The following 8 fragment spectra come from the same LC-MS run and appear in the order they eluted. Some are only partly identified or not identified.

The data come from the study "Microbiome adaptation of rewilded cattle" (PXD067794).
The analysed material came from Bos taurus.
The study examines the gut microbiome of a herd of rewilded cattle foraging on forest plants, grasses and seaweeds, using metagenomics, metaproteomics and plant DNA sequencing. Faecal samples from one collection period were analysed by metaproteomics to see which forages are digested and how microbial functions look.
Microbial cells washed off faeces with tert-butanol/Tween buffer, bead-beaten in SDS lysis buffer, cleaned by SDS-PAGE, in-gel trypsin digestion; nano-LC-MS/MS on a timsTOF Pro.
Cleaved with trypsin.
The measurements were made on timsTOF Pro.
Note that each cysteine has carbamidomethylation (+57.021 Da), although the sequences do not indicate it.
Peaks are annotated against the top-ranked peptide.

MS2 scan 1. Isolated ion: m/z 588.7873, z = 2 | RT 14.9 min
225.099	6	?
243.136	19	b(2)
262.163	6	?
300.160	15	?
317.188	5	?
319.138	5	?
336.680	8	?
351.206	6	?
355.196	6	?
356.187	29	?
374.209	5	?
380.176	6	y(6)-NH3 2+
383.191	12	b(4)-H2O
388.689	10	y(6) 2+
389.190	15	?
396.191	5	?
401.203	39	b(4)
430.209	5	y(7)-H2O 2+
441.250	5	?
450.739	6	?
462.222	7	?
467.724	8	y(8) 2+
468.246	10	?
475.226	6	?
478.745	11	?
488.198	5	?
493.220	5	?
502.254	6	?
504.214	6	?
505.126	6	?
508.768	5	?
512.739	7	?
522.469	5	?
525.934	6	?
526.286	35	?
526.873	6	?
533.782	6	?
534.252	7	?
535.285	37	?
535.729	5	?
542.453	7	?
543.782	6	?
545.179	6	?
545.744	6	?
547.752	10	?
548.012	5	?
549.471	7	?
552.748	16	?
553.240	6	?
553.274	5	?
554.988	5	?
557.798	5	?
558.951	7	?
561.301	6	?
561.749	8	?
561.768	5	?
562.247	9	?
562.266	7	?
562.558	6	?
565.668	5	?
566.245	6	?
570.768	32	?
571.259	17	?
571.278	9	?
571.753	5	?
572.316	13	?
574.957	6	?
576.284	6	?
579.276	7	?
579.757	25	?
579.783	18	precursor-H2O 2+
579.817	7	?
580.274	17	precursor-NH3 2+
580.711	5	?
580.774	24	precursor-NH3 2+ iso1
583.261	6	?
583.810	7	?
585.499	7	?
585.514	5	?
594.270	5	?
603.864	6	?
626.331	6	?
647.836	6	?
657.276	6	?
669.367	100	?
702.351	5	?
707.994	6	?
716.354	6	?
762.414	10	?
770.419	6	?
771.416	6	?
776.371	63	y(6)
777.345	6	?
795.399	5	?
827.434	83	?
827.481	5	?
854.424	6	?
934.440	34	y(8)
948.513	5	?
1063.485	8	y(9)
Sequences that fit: {"LEGTP[Oxidation]QCSLR": "35%"}

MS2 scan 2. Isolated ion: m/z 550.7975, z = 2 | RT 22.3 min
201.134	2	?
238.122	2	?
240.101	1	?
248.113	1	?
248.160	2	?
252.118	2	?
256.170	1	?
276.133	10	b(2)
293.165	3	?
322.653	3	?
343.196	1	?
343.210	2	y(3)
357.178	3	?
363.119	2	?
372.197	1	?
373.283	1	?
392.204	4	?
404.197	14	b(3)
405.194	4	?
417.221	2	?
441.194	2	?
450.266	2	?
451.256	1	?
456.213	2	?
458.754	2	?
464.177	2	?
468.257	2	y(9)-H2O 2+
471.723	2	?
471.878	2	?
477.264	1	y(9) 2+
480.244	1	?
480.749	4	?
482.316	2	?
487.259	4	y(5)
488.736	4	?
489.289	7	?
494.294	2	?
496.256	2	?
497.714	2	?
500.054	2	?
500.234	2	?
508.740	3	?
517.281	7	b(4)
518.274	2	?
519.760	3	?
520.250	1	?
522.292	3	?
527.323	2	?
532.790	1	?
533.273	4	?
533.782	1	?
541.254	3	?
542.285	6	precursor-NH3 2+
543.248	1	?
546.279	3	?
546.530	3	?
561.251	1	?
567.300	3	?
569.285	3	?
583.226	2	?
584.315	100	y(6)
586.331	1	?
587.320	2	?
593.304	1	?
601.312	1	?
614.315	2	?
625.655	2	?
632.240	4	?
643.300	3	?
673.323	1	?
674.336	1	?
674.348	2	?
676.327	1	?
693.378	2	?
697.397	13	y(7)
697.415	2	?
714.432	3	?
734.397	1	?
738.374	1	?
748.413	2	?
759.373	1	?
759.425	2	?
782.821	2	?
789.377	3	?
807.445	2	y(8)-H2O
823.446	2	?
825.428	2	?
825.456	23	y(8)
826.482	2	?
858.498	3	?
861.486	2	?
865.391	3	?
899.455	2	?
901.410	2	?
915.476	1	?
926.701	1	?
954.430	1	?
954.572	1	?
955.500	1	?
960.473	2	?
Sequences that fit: {"FQQIPGSAPR": "99%"}
Precursor error: +2.7 ppm

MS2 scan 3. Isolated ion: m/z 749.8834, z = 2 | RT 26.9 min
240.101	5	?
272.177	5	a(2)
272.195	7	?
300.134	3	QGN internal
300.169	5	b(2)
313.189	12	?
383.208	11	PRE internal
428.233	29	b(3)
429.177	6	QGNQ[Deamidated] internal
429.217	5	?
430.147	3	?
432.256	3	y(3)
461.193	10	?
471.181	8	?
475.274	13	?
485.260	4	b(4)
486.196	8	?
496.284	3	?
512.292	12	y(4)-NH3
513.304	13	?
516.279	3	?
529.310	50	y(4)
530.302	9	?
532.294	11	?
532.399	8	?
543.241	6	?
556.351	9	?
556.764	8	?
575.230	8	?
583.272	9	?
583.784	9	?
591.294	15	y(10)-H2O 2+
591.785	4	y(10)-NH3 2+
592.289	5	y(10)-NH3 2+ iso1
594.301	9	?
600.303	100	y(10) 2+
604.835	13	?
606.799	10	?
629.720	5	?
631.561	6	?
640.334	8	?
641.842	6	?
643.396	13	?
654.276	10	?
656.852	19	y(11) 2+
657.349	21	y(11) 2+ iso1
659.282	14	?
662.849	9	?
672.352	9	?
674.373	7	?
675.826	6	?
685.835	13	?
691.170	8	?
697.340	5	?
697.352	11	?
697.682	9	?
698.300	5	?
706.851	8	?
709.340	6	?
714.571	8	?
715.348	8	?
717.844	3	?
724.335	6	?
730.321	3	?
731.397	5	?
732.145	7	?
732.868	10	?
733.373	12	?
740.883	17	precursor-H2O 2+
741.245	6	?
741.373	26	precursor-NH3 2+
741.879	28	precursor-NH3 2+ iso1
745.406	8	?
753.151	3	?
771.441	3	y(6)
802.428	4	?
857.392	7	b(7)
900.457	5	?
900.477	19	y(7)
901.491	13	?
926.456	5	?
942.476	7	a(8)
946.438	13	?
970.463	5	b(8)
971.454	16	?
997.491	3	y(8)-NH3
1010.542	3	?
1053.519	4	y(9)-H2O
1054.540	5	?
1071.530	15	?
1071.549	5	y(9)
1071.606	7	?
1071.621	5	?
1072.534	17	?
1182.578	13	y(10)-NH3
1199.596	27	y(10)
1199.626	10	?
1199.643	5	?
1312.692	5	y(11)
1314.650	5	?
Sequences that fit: {"WLQGNQ[Deamidated]ELPREK": "98%"}
Precursor error: -3.6 ppm

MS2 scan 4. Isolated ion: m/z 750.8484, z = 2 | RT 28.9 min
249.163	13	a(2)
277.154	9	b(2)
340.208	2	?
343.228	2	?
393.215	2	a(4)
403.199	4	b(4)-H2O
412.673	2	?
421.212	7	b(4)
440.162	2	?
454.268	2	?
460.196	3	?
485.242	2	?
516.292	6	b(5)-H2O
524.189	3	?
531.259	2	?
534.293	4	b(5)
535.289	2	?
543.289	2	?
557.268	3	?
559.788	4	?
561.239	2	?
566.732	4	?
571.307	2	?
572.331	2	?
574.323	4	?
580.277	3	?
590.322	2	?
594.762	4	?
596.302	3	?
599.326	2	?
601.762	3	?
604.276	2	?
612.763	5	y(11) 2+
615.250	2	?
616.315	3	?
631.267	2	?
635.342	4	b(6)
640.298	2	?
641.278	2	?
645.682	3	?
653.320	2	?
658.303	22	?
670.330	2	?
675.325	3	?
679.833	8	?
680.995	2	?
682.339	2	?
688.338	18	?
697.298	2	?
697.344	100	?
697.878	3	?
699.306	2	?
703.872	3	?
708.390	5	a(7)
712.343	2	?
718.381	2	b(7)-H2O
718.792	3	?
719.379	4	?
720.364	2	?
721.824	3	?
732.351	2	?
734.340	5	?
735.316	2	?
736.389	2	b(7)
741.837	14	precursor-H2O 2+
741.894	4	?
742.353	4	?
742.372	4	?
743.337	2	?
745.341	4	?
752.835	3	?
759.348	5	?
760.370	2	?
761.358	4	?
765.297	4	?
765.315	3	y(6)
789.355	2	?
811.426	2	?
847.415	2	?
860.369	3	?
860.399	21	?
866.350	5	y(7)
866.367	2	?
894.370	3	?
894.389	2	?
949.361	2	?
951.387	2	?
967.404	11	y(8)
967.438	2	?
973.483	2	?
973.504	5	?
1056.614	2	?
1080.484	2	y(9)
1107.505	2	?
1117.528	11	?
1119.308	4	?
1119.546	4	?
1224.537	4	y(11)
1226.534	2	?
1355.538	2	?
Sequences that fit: {"YLGSLTTP[Oxidation]TCDEK": "30%"}

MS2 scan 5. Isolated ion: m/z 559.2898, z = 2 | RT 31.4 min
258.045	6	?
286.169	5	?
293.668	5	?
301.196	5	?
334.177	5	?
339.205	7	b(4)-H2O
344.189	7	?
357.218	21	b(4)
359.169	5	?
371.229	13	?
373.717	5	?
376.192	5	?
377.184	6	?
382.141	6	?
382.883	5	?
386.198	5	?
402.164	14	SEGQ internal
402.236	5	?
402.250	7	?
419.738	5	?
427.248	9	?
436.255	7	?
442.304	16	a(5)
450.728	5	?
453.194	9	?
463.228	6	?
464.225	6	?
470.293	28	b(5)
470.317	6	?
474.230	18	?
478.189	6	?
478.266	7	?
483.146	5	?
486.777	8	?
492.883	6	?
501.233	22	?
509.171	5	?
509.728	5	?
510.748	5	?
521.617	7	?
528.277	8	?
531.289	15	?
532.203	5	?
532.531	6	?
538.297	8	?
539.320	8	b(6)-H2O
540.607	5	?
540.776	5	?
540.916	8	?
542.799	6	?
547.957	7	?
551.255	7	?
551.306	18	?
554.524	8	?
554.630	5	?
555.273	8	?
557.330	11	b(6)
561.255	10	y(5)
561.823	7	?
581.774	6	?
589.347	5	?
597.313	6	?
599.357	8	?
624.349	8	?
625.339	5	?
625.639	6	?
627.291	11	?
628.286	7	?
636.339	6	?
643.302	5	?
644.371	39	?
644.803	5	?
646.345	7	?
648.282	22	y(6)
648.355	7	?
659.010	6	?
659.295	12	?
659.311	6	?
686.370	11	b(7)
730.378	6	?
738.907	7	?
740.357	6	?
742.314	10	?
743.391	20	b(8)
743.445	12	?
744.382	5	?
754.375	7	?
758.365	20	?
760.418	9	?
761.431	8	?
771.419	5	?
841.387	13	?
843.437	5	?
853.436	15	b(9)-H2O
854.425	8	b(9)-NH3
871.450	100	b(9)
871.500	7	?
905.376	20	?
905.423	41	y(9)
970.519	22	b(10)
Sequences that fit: {"IVSGISEGQVE": "99%"}
Precursor error: -1.1 ppm

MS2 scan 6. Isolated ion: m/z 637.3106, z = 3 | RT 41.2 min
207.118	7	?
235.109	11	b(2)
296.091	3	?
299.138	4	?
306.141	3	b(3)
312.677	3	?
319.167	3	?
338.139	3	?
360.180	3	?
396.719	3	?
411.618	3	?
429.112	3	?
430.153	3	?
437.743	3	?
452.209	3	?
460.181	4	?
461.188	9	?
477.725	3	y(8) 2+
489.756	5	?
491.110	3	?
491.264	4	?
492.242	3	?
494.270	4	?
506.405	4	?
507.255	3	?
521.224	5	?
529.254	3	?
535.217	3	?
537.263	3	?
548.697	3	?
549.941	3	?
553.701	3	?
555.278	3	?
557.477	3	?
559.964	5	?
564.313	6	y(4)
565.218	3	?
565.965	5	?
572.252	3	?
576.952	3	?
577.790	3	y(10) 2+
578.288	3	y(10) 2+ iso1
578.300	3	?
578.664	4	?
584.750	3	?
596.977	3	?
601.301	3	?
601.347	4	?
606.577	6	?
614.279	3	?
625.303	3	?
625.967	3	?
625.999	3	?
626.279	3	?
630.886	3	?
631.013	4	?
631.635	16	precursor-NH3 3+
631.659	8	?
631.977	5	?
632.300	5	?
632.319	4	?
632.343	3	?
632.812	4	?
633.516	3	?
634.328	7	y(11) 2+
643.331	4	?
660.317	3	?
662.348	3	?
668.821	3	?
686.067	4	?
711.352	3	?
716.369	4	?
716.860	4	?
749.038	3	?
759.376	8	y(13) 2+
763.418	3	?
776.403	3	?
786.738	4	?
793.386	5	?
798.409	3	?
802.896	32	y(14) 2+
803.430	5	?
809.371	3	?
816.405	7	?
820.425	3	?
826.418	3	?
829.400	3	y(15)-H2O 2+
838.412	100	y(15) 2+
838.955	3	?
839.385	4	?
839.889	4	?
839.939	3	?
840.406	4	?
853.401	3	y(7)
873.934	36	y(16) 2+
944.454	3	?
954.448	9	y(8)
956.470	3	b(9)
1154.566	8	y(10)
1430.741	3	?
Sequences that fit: {"YAASSYLSLTSSDW[Oxidation]KSK": "75%"}

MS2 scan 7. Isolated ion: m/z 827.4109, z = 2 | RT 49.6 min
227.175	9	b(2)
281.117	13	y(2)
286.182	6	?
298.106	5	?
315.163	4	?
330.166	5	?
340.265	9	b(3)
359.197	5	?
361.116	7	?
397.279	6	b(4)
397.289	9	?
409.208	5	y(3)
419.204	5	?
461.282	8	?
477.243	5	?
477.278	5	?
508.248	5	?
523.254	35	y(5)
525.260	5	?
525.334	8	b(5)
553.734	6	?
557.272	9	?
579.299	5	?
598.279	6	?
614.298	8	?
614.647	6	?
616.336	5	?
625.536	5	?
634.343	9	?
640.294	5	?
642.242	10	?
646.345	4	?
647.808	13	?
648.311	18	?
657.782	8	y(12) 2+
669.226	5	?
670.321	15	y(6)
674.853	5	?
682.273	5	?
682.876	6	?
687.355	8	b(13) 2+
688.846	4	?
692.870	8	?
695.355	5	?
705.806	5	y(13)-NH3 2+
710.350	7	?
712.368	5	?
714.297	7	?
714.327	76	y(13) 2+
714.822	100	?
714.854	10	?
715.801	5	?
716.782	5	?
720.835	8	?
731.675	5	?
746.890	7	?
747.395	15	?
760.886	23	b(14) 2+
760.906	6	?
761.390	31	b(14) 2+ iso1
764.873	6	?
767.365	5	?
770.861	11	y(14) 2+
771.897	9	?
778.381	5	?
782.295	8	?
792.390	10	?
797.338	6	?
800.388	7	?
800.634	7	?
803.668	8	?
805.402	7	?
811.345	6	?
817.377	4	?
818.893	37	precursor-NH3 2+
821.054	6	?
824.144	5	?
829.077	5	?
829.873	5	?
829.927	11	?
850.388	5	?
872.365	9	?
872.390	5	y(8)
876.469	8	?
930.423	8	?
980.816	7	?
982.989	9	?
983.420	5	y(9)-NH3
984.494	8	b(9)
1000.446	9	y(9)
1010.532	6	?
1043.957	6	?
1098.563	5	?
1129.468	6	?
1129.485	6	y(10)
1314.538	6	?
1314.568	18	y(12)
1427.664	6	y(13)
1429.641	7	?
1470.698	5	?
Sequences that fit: {"IILGQEQDSFGGKFD": "99%"}
Precursor error: +1.6 ppm

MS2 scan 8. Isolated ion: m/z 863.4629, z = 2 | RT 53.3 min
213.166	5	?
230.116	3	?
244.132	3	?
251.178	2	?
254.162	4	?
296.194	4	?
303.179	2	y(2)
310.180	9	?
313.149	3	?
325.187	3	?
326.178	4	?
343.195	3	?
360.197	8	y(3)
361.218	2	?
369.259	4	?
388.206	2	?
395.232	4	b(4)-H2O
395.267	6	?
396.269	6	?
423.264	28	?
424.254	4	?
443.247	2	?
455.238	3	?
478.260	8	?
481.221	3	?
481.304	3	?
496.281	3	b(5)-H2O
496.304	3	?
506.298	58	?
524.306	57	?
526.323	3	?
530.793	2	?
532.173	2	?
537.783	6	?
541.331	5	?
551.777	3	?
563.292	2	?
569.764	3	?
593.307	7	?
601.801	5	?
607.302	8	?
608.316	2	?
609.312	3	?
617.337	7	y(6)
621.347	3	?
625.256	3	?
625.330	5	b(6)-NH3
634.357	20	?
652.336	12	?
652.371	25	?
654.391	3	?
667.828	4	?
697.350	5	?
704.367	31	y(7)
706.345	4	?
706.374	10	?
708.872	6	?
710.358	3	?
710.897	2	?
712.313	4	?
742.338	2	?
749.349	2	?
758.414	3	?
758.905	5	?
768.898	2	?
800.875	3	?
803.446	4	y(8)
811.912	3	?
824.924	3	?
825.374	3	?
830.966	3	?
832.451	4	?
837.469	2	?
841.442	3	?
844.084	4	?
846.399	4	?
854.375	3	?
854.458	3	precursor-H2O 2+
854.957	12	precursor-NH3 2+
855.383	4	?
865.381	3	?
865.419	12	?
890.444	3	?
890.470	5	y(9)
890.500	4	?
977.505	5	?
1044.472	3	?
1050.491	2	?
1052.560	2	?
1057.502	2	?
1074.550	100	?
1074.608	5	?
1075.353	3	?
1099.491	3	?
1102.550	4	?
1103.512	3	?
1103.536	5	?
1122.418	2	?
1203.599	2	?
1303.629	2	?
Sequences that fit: {"Q[Deamidated]AVLTQPPSVSGSLGQR": "20%", "QAVLTQ[Deamidated]PPSVSGSLGQR": "5%"}